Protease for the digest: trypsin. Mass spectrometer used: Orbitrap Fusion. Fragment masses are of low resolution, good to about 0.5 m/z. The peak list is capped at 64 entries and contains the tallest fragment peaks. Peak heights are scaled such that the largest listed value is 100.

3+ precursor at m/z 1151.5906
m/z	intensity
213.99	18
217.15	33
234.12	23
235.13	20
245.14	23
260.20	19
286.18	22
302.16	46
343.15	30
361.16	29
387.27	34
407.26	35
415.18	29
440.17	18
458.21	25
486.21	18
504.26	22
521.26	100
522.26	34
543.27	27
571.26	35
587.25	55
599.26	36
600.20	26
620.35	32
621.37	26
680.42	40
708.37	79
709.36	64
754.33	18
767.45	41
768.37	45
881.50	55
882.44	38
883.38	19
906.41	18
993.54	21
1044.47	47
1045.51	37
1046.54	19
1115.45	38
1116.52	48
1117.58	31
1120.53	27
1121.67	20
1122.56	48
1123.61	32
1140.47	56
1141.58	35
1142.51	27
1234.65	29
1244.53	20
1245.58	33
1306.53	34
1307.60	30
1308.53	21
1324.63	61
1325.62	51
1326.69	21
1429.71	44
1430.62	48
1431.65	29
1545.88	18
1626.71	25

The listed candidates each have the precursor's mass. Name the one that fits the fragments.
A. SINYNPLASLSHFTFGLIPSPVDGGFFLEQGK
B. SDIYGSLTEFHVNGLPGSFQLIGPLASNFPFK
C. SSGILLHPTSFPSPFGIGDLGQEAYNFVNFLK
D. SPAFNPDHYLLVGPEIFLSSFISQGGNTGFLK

C
A count of matched b and y ions gives 5 for A, 3 for B, 17 for C and 4 for D.

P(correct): 0.99
What each peak is:
213.99,b3-H2O
260.20,y2
286.18,b6++
407.26,y3
440.17,b5-H2O
458.21,b5
504.26,y4-NH3
521.26,y4
522.26,y4 13C
543.27,a6
571.26,b6
620.35,y5
708.37,b7
767.45,y6
881.50,y7
882.44,y7 13C
906.41,b9
993.54,b10
1044.47,y8
1045.51,y8 13C
1115.45,y9
1122.56,b11-H2O or y31+++
1140.47,b11
1141.58,b11 13C
1244.53,y10
1324.63,b13 or y24++
1429.71,y12
1430.62,y12 13C
1545.88,y28-H2O++